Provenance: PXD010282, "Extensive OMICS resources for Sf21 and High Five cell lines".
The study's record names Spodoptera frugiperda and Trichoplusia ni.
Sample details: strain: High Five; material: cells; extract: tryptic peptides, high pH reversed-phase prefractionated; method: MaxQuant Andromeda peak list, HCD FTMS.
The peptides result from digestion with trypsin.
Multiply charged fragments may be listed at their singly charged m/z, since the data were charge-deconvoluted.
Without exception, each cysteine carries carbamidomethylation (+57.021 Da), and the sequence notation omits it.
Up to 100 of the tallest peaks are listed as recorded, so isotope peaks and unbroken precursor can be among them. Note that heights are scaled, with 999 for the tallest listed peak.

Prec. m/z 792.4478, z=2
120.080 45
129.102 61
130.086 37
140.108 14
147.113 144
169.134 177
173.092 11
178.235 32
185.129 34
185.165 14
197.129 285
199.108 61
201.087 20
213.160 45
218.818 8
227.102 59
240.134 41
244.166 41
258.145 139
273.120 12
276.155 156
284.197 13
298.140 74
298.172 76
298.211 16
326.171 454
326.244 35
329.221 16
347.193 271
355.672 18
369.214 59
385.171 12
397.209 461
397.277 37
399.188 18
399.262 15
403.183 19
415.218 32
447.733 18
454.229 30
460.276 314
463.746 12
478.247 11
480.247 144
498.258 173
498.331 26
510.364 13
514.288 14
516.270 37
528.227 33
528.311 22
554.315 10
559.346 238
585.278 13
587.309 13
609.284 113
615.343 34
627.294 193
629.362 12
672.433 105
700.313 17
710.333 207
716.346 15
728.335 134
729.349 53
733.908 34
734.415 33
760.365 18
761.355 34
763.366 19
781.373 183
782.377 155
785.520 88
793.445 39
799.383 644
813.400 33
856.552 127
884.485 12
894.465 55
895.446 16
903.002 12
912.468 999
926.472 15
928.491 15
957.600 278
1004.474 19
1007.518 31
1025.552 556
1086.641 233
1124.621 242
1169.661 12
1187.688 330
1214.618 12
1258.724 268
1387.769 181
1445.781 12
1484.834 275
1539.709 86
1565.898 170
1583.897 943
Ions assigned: 147.11 -> y1+ +K | 276.16 -> y2+ +E | 957.60 -> y8+ | 1086.64 -> y9+ +E | 201.09 -> b2+ +EA | 298.14 -> b3+ +P | 399.19 -> b4+ +T | 498.26 -> b5+ +V | 627.29 -> b6+ +E | 129.10 -> y1-H2O+ | 130.09 -> y1-NH3+ | 258.15 -> y2-H2O+ | 480.25 -> b5-H2O+ | 609.28 -> b6-H2O+ | 173.09 -> a2+ | 1583.90 -> parent+
Best hit: EAPTVEKVEIVIEK, 99%
Formula: C71H122N16O24 | Theoretical neutral mass: 1582.8818 Da | Mass error: -0.5 ppm | Explained intensity: 24% | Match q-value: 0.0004